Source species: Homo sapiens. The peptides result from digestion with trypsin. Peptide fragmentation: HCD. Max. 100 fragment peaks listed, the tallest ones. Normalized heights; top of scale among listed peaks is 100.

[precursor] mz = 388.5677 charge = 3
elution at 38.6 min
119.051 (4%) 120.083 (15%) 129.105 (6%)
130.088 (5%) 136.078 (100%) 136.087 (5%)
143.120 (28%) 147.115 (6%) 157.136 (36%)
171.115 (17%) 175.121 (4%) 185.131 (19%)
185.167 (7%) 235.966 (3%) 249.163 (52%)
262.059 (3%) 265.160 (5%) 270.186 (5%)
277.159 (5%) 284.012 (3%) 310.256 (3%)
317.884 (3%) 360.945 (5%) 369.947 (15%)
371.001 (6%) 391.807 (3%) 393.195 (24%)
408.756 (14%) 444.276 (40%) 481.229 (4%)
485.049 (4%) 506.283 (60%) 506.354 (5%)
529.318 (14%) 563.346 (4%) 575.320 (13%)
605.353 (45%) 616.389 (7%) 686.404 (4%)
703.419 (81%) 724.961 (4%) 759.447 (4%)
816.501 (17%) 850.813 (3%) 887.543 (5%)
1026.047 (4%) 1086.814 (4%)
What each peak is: {"y1": 147.115, "y5": 616.389, "y6": 703.419, "y7": 816.501, "y7++": 408.756, "y8": 887.543, "y8++": 444.276, "b2": 277.159, "y1-H2O": 129.105, "y1-NH3": 130.088, "a2": 249.163, "int(LA-CO)": 157.136, "int(LA)": 185.131, "immonium Y": 136.078}
Leading candidate: YLALSARLEK
ID confidence: 99%
Elemental formula: C53H90N14O15 | Precursor mass error: +8.8 ppm | From protein: Speriolin-like protein (SPATC1L, Q9H0A9) | Species: Homo sapiens | Measured neutral mass: 1162.681 Da | Residues the ladder does not order: Y1-L2, A6-E9